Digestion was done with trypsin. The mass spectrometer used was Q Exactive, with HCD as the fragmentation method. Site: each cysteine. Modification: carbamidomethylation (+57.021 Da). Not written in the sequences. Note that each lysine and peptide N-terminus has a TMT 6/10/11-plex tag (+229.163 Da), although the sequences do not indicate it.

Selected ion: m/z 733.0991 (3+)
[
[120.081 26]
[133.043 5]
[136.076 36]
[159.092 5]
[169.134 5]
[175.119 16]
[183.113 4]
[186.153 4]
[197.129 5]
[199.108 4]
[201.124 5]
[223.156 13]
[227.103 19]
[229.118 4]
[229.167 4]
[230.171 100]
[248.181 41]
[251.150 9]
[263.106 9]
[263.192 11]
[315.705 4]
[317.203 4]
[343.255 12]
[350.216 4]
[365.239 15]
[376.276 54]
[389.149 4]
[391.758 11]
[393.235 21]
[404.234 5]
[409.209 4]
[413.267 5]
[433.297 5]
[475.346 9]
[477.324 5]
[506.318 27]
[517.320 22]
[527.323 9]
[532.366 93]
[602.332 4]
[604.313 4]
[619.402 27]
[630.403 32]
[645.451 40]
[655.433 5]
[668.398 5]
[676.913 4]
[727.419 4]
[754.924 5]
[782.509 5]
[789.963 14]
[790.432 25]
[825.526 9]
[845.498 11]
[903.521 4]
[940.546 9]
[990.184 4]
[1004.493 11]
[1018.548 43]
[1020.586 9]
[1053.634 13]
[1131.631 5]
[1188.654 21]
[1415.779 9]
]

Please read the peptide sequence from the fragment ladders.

At charge 3+, a precursor m/z of 733.0991 gives a neutral mass of 2196.275 Da.

The y series goes from the C-terminus, and its starting value is water plus a proton (19.018):
y1 376.276: +357.258 = K(+229.16)
y2 475.346: +99.070 = V
y3 532.366: +57.020 = G
y4 645.451: +113.085 = L/I
y5 782.509: +137.058 = H
Spacing between the final y ion and MH+: 1414.77 = a gap, left open

b-ion series, N-terminus onward, starting at 1.007 (a proton):
b1 317.203: +316.196 = S with the terminal +229.16
b2 404.234: +87.031 = S
b3 517.320: +113.086 = L/I
b4 630.403: +113.083 = L/I
b5 790.432: +160.029 = C(+57.02)
b6 903.521: +113.089 = L/I
b7 1018.548: +115.027 = D
b8 1131.631: +113.083 = L/I
b9 1188.654: +57.023 = G
b11 1415.779: +227.125 = perhaps A + R, or L/I + N, or Q + V (order unknown)

Result: SSLLCLDLG[227.125]HLGVK, incomplete where a mass is shown. Any L could be I.

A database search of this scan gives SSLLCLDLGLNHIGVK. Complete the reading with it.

- LN: calculated 227.127, observed 227.125
Peptide mass: 2196.271 Da (calculated).

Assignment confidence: confident, 99%
Assigned peaks:
133.043 → immonium C(cam)
183.113 → internal SL-H2O
201.124 → internal SL
223.156 → internal HI-CO
229.118 → internal LD
230.171 → cleaved tag
251.150 → internal HI
317.203 → b1
376.276 → y1
389.149 → internal CLD
391.758 → y5^2+
404.234 → b2
475.346 → y2
517.320 → b3
532.366 → y3
630.403 → b4
645.451 → y4
727.419 → p-NH3^3+
782.509 → y5
790.432 → b5
903.521 → b6
1018.548 → b7
1131.631 → b8
1188.654 → b9
1415.779 → b11